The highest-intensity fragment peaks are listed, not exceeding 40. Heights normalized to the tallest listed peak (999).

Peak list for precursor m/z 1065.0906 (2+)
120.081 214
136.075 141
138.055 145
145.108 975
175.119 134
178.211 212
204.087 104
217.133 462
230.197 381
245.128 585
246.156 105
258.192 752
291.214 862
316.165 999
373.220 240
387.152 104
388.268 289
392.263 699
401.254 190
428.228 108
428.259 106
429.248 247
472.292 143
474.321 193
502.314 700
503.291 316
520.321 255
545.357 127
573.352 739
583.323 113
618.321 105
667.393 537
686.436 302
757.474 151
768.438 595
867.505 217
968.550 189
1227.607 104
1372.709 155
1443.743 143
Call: [iTRAQ4plex]-LPFALATSSETVTFQTK[iTRAQ4plex]
How sure: 0.99
Not ruled out: none
Elemental formula: C92[13C]6H157N21[15N]2O29 | Intensity explained: 82% | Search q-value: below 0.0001 | Protein match: Pseudouridine-5'-phosphatase (Pudp, Q9D5U5) | Position in protein: 112-128 | Organism: Mus musculus | Residues whose order the peaks leave open: P2-F3, T7-E10
Explained peaks: [(120.081, "imm(F)"), (145.108, "whole tag"), (217.133, "internal PF-CO"), (230.197, "a1"), (245.128, "internal PF"), (258.192, "b1"), (291.214, "y1"), (316.165, "internal PFA"), (392.263, "y2"), (429.248, "internal PFAL"), (474.321, "a3"), (502.314, "b3"), (503.291, "y3-NH3"), (520.321, "y3"), (545.357, "a4"), (573.352, "b4"), (667.393, "y4"), (686.436, "b5"), (757.474, "b6"), (768.438, "y5"), (867.505, "y6"), (968.550, "y7"), (1372.709, "y11"), (1443.743, "y12")]

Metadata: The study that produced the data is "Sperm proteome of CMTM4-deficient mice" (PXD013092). Species sampled: Mus musculus. Sample details: material: sperm; itraq mix: Cmtm4 knockout and wild type. The protease here was trypsin. MS instrument: Q Exactive.